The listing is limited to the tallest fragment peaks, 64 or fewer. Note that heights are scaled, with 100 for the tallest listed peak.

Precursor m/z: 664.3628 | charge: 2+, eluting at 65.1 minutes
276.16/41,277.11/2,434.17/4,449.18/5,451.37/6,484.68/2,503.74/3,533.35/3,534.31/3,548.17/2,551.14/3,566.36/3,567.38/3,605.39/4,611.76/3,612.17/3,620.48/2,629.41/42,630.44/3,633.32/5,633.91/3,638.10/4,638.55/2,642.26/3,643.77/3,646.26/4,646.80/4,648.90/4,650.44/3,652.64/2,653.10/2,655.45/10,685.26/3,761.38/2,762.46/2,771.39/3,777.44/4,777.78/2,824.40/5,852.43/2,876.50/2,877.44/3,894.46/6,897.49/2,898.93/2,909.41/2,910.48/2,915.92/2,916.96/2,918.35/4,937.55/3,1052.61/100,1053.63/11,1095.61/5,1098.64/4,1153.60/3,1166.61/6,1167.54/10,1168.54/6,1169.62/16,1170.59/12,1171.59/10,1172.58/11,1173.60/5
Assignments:
276.16,y2
434.17,b1
655.45,prec-H2O++
824.40,b5
876.50,y8-H2O
877.44,y8-NH3
894.46,y8
937.55,b6
1052.61,b7
1053.63,b7 isotope
1153.60,b8
Match: [+304.2071]-EYGGLLDTR
Confidence in the match: 0.90
Formula: C52[13C]7H95N13[15N]2O19
Monoisotopic mass: 1326.7104 Da
Backbone bonds with an ion: 5 of 8
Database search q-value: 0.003
Residues the ladder does not order: Y2-L5

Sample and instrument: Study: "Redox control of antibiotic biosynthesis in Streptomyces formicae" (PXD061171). Organism of origin: Streptomyces formicae. Experimental condition: material: whole-cell biomass; medium: SFM agar; time: 5 days growth. Proteolysis: trypsin. These are CID spectra acquired on Orbitrap Eclipse. Fragments were measured at unit resolution, so match them within 0.5 m/z.